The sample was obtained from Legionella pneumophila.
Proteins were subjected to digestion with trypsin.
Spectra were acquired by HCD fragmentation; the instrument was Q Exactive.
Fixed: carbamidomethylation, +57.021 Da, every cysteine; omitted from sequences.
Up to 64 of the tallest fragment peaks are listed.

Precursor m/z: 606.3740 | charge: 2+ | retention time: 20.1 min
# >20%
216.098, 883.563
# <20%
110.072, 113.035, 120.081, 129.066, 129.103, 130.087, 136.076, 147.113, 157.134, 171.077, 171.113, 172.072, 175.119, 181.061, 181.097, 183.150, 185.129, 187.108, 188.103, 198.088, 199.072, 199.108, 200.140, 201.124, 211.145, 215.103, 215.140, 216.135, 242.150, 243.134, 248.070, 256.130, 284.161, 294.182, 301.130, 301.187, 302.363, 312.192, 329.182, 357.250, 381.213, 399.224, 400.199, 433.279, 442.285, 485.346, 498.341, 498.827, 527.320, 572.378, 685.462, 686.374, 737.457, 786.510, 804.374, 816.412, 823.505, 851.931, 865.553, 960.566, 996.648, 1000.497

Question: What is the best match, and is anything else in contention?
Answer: TNIPTLSKPIK (high, 99%)

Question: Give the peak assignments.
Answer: [(129.103, "y1-H2O"), (130.087, "y1-NH3"), (147.113, "y1"), (171.113, "internal PT-CO"), (181.097, "internal PT-H2O"), (183.150, "internal IP-CO"), (188.103, "a2"), (198.088, "b2-H2O"), (199.072, "b2-NH3"), (199.108, "internal PT"), (201.124, "internal LS"), (211.145, "internal IP"), (215.140, "internal TL"), (216.098, "b2"), (216.135, "internal SK"), (294.182, "internal IPT-H2O"), (301.187, "a3"), (312.192, "internal IPT"), (329.182, "b3"), (357.250, "y3"), (399.224, "internal PTLS"), (433.279, "y8-H2O 2+"), (442.285, "y8 2+"), (485.346, "y4"), (498.827, "y9 2+"), (527.320, "internal PTLSK"), (572.378, "y5"), (685.462, "y6"), (786.510, "y7"), (865.553, "y8-H2O"), (883.563, "y8"), (996.648, "y9")]